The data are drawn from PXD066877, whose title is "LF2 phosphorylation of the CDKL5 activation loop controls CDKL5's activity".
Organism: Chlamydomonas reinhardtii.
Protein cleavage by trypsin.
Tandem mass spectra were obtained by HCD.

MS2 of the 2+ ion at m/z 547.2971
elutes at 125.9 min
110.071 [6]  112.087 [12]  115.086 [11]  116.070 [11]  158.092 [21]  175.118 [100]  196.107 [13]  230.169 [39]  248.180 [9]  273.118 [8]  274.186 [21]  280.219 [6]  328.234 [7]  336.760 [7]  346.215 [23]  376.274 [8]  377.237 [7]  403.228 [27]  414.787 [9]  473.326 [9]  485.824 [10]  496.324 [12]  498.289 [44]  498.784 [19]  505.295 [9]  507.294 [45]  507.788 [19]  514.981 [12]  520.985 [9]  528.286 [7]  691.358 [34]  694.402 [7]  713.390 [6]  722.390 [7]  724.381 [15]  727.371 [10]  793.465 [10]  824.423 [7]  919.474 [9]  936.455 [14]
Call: (+229.16)-FQADIDR
Match confidence: strong
Theoretical neutral mass: 1092.5767 Da
Error: +2.7 ppm
Intensity explained: 40%
Neutral mass: 1092.580 Da
Order taken from the database: A3-D4, I5-D6
Labelled peaks:
175.12 → y1
403.23 → y3
377.24 → b1
505.30 → b2
691.36 → b4
919.47 → b6
158.09 → y1-NH3
273.12 → y2-NH3
112.09 → imm(R-NH3)
230.17 → intact tag